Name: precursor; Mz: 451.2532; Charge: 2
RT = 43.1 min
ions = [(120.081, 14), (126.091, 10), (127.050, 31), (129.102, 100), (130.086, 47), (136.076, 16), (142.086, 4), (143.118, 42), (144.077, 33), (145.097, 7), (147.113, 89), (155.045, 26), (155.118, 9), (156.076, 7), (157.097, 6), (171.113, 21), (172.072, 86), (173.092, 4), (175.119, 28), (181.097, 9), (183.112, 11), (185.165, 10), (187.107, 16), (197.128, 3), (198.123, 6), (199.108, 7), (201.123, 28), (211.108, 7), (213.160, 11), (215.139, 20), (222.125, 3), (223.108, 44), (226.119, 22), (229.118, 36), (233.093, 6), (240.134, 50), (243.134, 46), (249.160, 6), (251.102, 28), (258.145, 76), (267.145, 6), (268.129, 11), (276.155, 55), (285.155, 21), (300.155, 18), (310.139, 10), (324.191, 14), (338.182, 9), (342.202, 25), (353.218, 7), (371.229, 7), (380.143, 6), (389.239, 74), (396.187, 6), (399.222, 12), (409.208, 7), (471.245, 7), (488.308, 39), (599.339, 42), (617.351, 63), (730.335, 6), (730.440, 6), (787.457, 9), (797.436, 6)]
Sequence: unknown

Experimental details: Sample: Treponema denticola ATCC 35405. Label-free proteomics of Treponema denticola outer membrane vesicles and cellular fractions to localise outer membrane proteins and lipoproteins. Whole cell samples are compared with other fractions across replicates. Cleaved with trypsin. These spectra were measured on Q Exactive.